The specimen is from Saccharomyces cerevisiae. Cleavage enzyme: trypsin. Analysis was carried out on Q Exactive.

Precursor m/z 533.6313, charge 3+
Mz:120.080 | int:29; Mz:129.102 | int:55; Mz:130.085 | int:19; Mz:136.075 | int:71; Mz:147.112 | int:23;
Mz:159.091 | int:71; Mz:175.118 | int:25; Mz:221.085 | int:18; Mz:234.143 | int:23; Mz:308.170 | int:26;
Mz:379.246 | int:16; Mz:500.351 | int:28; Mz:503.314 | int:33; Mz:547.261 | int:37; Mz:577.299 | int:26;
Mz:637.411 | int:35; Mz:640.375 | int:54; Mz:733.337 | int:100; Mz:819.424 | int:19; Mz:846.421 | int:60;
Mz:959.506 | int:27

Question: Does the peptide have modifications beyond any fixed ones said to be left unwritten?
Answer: No reportable modification.

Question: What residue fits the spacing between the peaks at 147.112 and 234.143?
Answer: The difference is 87.031, which corresponds to serine (S), residue mass 87.032.

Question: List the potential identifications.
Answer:
1. NREFWILHGLVSK - 99%

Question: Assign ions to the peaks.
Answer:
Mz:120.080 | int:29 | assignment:imm F; Mz:129.102 | int:55 | assignment:y1-H2O; Mz:130.085 | int:19 | assignment:y1-NH3; Mz:136.075 | int:71 | assignment:n/a; Mz:147.112 | int:23 | assignment:y1;
Mz:159.091 | int:71 | assignment:imm W; Mz:175.118 | int:25 | assignment:n/a; Mz:221.085 | int:18 | assignment:n/a; Mz:234.143 | int:23 | assignment:y2; Mz:308.170 | int:26 | assignment:int(LHG);
Mz:379.246 | int:16 | assignment:n/a; Mz:500.351 | int:28 | assignment:n/a; Mz:503.314 | int:33 | assignment:y5; Mz:547.261 | int:37 | assignment:b4; Mz:577.299 | int:26 | assignment:b9++;
Mz:637.411 | int:35 | assignment:n/a; Mz:640.375 | int:54 | assignment:y6; Mz:733.337 | int:100 | assignment:b5; Mz:819.424 | int:19 | assignment:n/a; Mz:846.421 | int:60 | assignment:b6;
Mz:959.506 | int:27 | assignment:b7

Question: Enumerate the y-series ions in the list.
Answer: y1, y2, y5 and y6.

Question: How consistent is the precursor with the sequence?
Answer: By calculation the m/z is 533.6316, which means an error of -0.5 ppm.